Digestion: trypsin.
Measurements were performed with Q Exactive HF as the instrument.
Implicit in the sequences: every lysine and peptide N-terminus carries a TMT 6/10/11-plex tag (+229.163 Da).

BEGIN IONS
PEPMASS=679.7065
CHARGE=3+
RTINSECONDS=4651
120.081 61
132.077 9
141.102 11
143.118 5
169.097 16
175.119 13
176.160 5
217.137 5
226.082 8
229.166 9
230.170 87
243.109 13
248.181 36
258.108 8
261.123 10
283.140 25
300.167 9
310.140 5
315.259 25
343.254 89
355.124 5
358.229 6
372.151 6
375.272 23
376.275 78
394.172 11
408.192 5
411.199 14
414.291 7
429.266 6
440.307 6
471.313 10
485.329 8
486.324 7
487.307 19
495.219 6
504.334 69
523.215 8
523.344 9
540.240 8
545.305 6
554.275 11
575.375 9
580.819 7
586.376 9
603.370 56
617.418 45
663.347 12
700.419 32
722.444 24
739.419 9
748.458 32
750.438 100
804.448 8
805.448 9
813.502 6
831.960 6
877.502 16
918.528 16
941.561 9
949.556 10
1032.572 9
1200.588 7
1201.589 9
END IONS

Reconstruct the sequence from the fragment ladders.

Precursor m/z = 679.7065, charge = 3+, neutral mass = 2036.098 Da.

y ions: C-terminus first, starting mass water plus a proton (19.018):
y1 376.275: +357.257 = K(+229.16)
y2 504.334: +128.059 = Q
y3 617.418: +113.084 = L/I
y4 748.458: +131.040 = M
y5 877.502: +129.044 = E
The gap from the last y ion to the whole peptide (MH+) is 1159.60, which corresponds to residues left unassigned

Stepping through the b ions from the N-terminus, beginning from a proton (1.007):
b1 343.254: +342.247 = L/I with the terminal +229.16
b2 440.307: +97.053 = P
b3 603.370: +163.063 = Y
b4 750.438: +147.068 = F
b6 918.528: +168.090 = possibly A + P
b7 1032.572: +114.044 = N

Between the cleavages of b 1032.572 and y 877.502, by the precursor mass: 128.04 = Q

Sequence with mass gaps: LPYF[gap 168.090]NQEMLQK. L is written for L/I.

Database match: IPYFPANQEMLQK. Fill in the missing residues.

PA accounts for the 168.090 gap (calc. 168.090).
Calculated mass 2036.117 Da; observed 2036.098 Da.

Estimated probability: 0.99
Fragment assignments: 120.081 -> F immonium; 141.102 -> PA-CO internal; 169.097 -> PA internal; 230.170 -> cleaved tag; 243.109 -> NQ internal; 258.108 -> QE internal; 261.123 -> PY internal; 283.140 -> PAN internal; 315.259 -> a1; 343.254 -> b1; 372.151 -> NQE internal; 376.275 -> y1; 408.192 -> PYF internal; 411.199 -> PANQ internal; 440.307 -> b2; 486.324 -> y2-H2O; 487.307 -> y2-NH3; 504.334 -> y2; 540.240 -> PANQE internal; 575.375 -> a3; 603.370 -> b3; 617.418 -> y3; 722.444 -> a4; 748.458 -> y4; 750.438 -> b4; 877.502 -> y5; 918.528 -> b6; 1032.572 -> b7